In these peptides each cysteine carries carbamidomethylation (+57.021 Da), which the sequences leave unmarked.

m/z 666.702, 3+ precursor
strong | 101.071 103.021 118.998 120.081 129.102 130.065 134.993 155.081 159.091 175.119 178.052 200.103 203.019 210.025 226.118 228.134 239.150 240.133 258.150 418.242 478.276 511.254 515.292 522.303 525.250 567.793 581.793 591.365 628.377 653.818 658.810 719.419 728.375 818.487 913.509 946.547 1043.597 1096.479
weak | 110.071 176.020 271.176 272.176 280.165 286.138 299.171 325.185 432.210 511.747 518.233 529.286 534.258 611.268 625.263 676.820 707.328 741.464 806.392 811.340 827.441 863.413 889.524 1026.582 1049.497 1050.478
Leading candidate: AGAVQLGMVQPGAVQLGVFR 0.99
Modified residues: none
Calculated monoisotopic mass: 1997.0881 Da
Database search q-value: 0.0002
From protein: Glutamine rich 2 (Qrich2, A0A140LIY9)
Residues: 936-955
Organism: Mus musculus
Measured neutral mass: 1997.084 Da
Fragment assignments: 101.071 is a2, 120.081 is immonium F, 175.119 is y1, 200.103 is b3, 226.118 is PGA internal, 228.134 is GAV internal, 271.176 is a4, 299.171 is b4, 325.185 is VQP internal, 478.276 is y4, 522.303 is y10^2+, 591.365 is y5, 719.419 is y6, 728.375 is b8, 818.487 is y7, 827.441 is b9, 889.524 is y8, 946.547 is y9, 1043.597 is y10

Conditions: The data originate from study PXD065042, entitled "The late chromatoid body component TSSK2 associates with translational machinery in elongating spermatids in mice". The analysed material came from Mus musculus. Experimental condition: strain: C57BL/6; material: testis lysate; treatment: anti-TSSK2 immunoprecipitation; extract: co-immunoprecipitation on Protein G beads. Peptides were generated by digestion with trypsin. The fragmentation method was HCD, and the measurements were made on Q Exactive HF.